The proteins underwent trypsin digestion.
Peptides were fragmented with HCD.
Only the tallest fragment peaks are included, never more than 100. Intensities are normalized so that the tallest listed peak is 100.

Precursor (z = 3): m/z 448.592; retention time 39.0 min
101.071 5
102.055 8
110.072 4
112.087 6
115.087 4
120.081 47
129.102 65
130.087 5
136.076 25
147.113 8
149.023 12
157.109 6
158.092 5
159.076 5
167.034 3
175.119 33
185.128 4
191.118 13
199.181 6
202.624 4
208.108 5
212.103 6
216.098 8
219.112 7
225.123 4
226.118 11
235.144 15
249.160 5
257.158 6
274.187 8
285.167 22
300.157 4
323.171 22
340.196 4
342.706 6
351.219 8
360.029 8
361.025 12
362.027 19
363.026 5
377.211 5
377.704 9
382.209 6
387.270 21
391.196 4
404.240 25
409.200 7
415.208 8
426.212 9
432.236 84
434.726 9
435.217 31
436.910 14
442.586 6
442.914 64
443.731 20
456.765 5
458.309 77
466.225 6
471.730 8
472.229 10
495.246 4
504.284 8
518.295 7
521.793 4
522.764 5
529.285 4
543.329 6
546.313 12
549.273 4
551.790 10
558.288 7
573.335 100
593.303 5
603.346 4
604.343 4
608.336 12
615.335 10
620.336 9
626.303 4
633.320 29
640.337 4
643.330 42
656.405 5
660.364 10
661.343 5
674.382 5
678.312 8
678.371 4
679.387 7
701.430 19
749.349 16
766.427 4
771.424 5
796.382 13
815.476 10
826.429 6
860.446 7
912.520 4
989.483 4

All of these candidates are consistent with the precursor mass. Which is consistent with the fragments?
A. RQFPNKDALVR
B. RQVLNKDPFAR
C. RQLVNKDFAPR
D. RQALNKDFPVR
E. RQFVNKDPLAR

Candidate A.

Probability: 0.99
Explained peaks:
- 175.12: y1
- 274.19: y2
- 387.27: y3
- 458.31: y4
- 573.34: y5
- 701.43: y6
- 351.22: y6²⁺
- 815.48: y7
- 912.52: y8
- 456.77: y8²⁺
- 285.17: b2
- 432.24: b3
- 529.29: b4
- 643.33: b5
- 771.42: b6
- 443.73: b7²⁺
- 157.11: y1-H2O
- 158.09: y1-NH3
- 257.16: y2-NH3
- 342.71: y6-NH3²⁺
- 415.21: b3-NH3
- 208.11: b3-NH3²⁺
- 626.30: b5-NH3
- 377.21: b6-H2O²⁺
- 377.70: b6-NH3²⁺
- 434.73: b7-H2O²⁺
- 435.22: b7-NH3²⁺
- 404.24: a3
- 615.34: a5
- 442.59: parent-H2O³⁺
- 442.91: parent-NH3³⁺
- 185.13: internal AL
- 212.10: internal PN
- 300.16: internal DAL
- 340.20: internal PNK
- 101.07: immonium Q
- 112.09: immonium R-NH3
- 120.08: immonium F